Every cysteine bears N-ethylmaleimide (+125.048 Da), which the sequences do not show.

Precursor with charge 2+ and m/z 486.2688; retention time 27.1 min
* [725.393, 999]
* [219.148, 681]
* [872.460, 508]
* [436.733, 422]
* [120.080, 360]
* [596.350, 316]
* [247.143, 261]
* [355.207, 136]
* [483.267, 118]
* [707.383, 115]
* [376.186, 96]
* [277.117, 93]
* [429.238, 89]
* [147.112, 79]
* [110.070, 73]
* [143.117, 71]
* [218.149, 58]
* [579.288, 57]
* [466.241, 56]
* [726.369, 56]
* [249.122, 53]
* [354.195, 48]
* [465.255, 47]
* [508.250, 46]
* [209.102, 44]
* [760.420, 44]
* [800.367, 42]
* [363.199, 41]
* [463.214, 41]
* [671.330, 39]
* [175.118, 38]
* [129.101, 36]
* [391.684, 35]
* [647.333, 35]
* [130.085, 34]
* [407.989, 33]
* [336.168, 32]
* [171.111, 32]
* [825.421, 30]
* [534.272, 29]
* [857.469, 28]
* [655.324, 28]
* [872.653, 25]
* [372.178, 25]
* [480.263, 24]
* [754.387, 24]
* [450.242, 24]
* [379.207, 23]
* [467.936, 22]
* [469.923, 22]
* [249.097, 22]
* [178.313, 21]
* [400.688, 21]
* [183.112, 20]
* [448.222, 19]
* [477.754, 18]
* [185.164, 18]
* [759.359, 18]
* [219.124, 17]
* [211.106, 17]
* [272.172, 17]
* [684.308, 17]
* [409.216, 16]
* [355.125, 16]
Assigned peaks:
* 147.112 = y1
* 218.149 = y2
* 355.207 = y3
* 483.267 = y4
* 596.350 = y5
* 725.393 = y6
* 363.199 = y6^2
* 872.460 = y7
* 436.733 = y7^2
* 247.143 = b2
* 376.186 = b3
* 754.387 = b6
* 825.421 = b7
* 129.101 = y1-H2O
* 130.085 = y1-NH3
* 465.255 = y4-H2O
* 466.241 = y4-NH3
* 707.383 = y6-H2O
* 354.195 = y6-H2O^2
* 219.148 = a2
* 477.754 = prec-NH3^2
* 209.102 = internal-HA
* 249.122 = internal-FE-CO
* 277.117 = internal-FE
* 379.207 = internal-IQH
* 450.242 = internal-IQHA
* 508.250 = internal-EIQH
* 110.070 = imm H
* 120.080 = imm F
Matches: {"VFEIQHAK": "99%"}
Theoretical neutral mass: 970.5236 Da | Error: -0.6 ppm

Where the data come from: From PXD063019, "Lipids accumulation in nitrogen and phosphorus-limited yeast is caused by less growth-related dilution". Organisms in this study: Yarrowia lipolytica and Rhodotorula toruloides. Conditions of this sample: strain: IFO0880; material: cells; method: label-free data-dependent acquisition, Orbitrap Fusion Lumos. Proteolytic enzyme: trypsin. Note that fragmentation was by HCD.